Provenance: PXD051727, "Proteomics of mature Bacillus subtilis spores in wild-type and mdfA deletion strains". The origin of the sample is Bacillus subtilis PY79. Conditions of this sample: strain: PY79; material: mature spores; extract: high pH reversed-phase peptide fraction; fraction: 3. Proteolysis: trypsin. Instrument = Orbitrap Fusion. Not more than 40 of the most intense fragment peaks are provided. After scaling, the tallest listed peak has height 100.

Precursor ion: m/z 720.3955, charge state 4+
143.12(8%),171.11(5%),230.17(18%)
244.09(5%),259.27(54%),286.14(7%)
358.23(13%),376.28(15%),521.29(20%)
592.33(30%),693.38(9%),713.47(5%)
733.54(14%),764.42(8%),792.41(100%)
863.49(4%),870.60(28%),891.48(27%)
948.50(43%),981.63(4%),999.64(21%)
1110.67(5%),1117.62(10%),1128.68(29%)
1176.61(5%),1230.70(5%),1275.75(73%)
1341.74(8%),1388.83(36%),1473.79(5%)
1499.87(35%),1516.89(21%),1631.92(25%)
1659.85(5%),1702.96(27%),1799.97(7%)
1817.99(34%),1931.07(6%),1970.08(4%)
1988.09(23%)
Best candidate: [TMT6plex]-QYAEAVGLDADQLFEEHK[TMT6plex]K[TMT6plex] 99%
Modified residues: a TMT 6/10/11-plex tag on the N-terminus, a TMT 6/10/11-plex tag on K18 and a TMT 6/10/11-plex tag on K19 | Mass error: +1.7 ppm | Intensity explained: 88% | Bond coverage: 17 of 18 | Precursor neutral mass: 2877.553 Da | Order taken from the database: E4-A5
What each peak is: y1 at 376.28, y2 at 733.54, y3 at 870.60, y4 at 999.64, y5 at 1128.68, y6 at 1275.75, y7 at 1388.83, y8 at 1516.89, y9 at 1631.92, y10 at 1702.96, y11 at 1817.99, y12 at 1931.07, y13 at 1988.09, b1 at 358.23, b2 at 521.29, b3 at 592.33, b5 at 792.41, b6 at 891.48, b7 at 948.50, b9 at 1176.61, y4-H2O at 981.63, y5-H2O at 1110.67, y8-NH3 at 1499.87, y11-H2O at 1799.97, y13-H2O at 1970.08, a5 at 764.42, a6 at 863.49, internal-AV-CO at 143.12, internal-AV at 171.11, internal-DQ at 244.09, internal-GLD at 286.14, intact tag at 230.17